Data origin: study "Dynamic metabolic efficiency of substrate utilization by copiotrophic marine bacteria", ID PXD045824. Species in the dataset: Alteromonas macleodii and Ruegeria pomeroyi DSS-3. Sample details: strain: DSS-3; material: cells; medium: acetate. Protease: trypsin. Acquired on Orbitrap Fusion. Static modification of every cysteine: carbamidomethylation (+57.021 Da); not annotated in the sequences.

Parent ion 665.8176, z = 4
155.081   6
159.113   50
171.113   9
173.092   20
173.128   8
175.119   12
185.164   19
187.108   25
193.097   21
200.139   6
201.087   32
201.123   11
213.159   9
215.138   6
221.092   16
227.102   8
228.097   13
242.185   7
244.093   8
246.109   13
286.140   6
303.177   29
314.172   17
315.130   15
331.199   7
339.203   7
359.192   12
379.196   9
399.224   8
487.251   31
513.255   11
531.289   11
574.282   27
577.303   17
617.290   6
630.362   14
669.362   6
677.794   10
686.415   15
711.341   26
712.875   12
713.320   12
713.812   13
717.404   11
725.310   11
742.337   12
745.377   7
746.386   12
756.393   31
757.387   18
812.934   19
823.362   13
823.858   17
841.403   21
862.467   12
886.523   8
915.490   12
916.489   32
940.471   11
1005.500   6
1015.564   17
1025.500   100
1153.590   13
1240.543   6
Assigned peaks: 159.11 a_2; 187.11 b_2; 286.14 internal GLD; 339.20 b_4-H2O; 399.22 internal LGLD; 487.25 y_4; 574.28 y_5; 677.79 y_12++; 711.34 y_6; 713.32 y_13++; 823.36 y_15++; 823.86 y_15++ isotope; 916.49 b_9; 1015.56 b_10; 1240.54 y_11
Rank 1: SVLGLDSMLVGYANDDDAIHSPNEK
Conf.: good, 90%
Monoisotopic mass: 2659.2436 Da
Error: -0.9 ppm
Bonds covered: 9 of 24
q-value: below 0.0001
Measured neutral mass: 2659.241 Da
Residues the ladder does not order: S1-V2, L3-L9, G11-Y12, D15-I19, P22-K25
Likely co-fragmented peptide: AENLDGAAVVVISSAIKPGNPELDGAR (4+), giving 175.12 y_1; 201.09 b_2; 303.18 y_3; 315.13 b_3; 531.29 y_5; 742.34 b_8; 757.39 y_7; 841.40 b_9; 940.47 b_10; 1025.50 y_10; 1153.59 y_11